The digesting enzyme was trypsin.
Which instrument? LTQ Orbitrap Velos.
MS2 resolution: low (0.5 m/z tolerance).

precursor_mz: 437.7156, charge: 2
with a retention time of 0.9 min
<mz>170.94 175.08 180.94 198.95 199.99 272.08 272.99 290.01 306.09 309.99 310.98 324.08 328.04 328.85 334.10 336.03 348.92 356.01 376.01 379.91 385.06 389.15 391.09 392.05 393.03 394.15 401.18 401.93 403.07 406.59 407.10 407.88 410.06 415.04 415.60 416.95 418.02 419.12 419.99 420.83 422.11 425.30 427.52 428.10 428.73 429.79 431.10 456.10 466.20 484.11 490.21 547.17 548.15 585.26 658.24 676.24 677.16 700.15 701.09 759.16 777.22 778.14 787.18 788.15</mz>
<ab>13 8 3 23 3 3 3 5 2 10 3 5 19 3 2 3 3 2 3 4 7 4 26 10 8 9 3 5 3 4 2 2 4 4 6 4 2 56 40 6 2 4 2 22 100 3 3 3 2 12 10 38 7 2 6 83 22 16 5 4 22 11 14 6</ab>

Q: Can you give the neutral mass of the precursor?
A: Neutral mass = 2 × (m/z − 1.00728) = 873.417 Da.

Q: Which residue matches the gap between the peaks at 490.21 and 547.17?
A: It works out to 56.96, which fits glycine (G) (residue mass 57.02).

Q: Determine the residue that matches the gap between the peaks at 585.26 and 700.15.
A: Between the peaks lies a gap of 114.89, matching aspartate (D), for which the residue mass is 115.03.

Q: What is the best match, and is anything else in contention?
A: {"PTEGVTDR": "99%"}

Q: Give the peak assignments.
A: a2+ (170.94), y1+ (175.08), b2-H2O+ (180.94), b2+ (198.95), y2-H2O+ (272.08), y2+ (290.01), b3-H2O+ (309.99), b3+ (328.04), b4+ (385.06), y3+ (391.09), p-H2O++ (428.73), a5+ (456.10), b5-H2O+ (466.20), b5+ (484.11), y4+ (490.21), y5+ (547.17), y5+ 13C (548.15), b6+ (585.26), y6-H2O+ (658.24), y6+ (676.24), y6+ 13C (677.16), b7+ (700.15), b7+ 13C (701.09), y7-H2O+ (759.16), y7+ (777.22), y7+ 13C (778.14)

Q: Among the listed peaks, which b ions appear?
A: b2, b3, b4, b5, b6 and b7.

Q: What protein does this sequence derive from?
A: Inter-alpha-trypsin inhibitor heavy chain H1 (ITIH1, P19827), residues 406 to 413.

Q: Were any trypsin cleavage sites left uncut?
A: Missed sites: 0.

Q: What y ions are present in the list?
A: y1, y2, y3, y4, y5, y6 and y7.